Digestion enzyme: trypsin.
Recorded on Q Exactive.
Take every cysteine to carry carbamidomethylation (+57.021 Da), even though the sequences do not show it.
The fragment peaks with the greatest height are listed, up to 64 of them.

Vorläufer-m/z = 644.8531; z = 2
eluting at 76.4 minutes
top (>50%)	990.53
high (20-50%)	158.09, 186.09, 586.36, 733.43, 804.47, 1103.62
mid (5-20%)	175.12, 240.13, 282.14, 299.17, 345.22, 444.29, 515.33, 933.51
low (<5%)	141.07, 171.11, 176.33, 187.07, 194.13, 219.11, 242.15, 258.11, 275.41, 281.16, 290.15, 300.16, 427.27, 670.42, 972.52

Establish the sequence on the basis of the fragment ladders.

The precursor ion (m/z 644.8531, charge 2+) has a neutral mass of 1287.692 Da.

y-ion series, C-terminus onward, starting at 19.018 (water plus a proton):
y1 175.12: +156.10 = R
y3 345.22: +170.10 = a gap (could be A + V, or G + L/I, in either order)
y4 444.29: +99.07 = V
y5 515.33: +71.04 = A
y6 586.36: +71.03 = A
y7 733.43: +147.07 = F
y8 804.47: +71.04 = A
y9 933.51: +129.04 = E
y10 990.53: +57.02 = G
y11 1103.62: +113.09 = L/I
Difference between MH+ and the last y ion: 185.08 = a gap (could be A + N, or G + Q, in either order)

b ladder from the N-terminus, baseline proton = 1.007:
b2 186.09: +185.08 = a gap (could be A + N, or G + Q, in either order)
b3 299.17: +113.08 = L/I

Result: [gap 185.08]LGEAFAAV[gap 170.10]R, incomplete where a mass is shown. Any L could be I.

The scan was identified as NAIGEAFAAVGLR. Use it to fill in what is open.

NA accounts for the 185.08 gap (calc. 185.080).
GL accounts for the 170.10 gap (calc. 170.106).
Whole peptide: calculated 1287.694 Da, measured 1287.692.

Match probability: 0.99
Peak annotations:
ion	m/z
a2	158.09
internal-IG	171.11
y1	175.12
b2	186.09
internal-GE	187.07
internal-AF	219.11
internal-AIG	242.15
internal-GEA	258.11
b3-H2O	281.16
b3-NH3	282.14
internal-AFA	290.15
b3	299.17
internal-IGE	300.16
y3	345.22
y4-NH3	427.27
y4	444.29
y5	515.33
y6	586.36
y7	733.43
y8	804.47
y9	933.51
y10-H2O	972.52
y10	990.53
y11	1103.62